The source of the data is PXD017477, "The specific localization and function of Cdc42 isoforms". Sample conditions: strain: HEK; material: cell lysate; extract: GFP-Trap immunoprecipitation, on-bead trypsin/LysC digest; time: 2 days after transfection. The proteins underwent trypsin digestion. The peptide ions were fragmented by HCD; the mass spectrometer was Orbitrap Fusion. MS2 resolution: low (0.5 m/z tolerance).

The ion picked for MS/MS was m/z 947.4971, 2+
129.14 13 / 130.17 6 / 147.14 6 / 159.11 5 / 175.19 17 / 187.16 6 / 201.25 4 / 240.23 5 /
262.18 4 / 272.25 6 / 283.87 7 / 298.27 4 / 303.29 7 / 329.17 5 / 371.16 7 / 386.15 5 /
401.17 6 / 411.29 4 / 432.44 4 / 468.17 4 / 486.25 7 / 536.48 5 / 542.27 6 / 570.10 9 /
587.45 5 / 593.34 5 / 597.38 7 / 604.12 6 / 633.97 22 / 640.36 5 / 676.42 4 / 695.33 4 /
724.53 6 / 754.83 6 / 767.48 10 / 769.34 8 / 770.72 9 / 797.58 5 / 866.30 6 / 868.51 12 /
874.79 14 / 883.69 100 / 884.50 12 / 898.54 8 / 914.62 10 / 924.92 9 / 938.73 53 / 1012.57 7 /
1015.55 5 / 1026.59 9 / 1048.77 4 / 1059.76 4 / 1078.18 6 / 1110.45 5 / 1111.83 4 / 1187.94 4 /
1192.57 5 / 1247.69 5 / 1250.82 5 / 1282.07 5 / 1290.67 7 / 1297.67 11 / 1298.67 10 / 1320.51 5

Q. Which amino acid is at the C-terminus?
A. It is lysine (K).

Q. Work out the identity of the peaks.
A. 147.14 y1 +K, 303.29 y2 +R, 597.38 y4 +MY, 868.51 y7 +AAE, 633.97 y10++ +RLE, 371.16 b4, 1026.59 b10, 1297.67 b13 +AAE, 874.79 b16++ +MYR, 129.14 y1-H2O, 767.48 b8-NH3, 938.73 precursor-H2O++, 1298.67 b13 13C

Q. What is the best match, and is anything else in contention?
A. GIISAADRLEAAEMYRK
Confidence in the match: secure

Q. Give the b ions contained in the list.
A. b4, b10, b13 and b16.

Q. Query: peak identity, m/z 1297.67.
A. mz=1297.67; ion=b13; description=the first 13 residues (GIISAADRLEAAE), charge 1+

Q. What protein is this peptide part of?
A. Uridine 5'-monophosphate synthase (UMPS, P11172), residues 452 to 468.

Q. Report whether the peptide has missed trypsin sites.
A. It contains 2, located after R8 and R16.